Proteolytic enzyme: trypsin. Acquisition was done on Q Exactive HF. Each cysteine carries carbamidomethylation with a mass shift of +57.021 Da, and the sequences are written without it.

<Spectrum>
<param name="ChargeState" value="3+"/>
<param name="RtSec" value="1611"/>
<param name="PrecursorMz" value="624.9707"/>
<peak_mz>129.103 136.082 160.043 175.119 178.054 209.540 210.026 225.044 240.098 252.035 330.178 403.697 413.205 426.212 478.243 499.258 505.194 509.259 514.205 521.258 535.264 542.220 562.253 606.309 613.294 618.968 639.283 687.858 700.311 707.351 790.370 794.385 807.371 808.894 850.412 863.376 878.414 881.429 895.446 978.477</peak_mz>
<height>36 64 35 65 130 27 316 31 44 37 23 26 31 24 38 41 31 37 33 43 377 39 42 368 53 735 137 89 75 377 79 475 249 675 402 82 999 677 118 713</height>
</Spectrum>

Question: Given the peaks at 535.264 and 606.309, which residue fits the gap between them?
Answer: The match is alanine (A): gap 71.045, residue mass 71.037.

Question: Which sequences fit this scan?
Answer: QQQDRPAAPSSTAGMATR
Confidence: 99%

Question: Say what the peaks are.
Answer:
* 175.119 = y1
* 240.098 = b2-NH3
* 330.178 = y3-NH3
* 403.697 = b7-H2O^2
* 478.243 = y4
* 535.264 = y5
* 606.309 = y6
* 618.968 = prec-H2O^3
* 639.283 = b5-NH3
* 707.351 = y7
* 790.370 = b16-H2O^2
* 794.385 = y8
* 807.371 = b7-NH3
* 808.894 = y16^2
* 878.414 = b8-NH3
* 881.429 = y9
* 895.446 = b8
* 978.477 = y10

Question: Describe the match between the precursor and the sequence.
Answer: That is an error of -0.3 ppm, since the calculated m/z is 624.9709.

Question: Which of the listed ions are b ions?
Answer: b8.

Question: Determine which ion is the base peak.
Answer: mz=878.414; ion=b8-NH3; description=the first 8 residues (QQQDRPAA), charge 1+ after loss of ammonia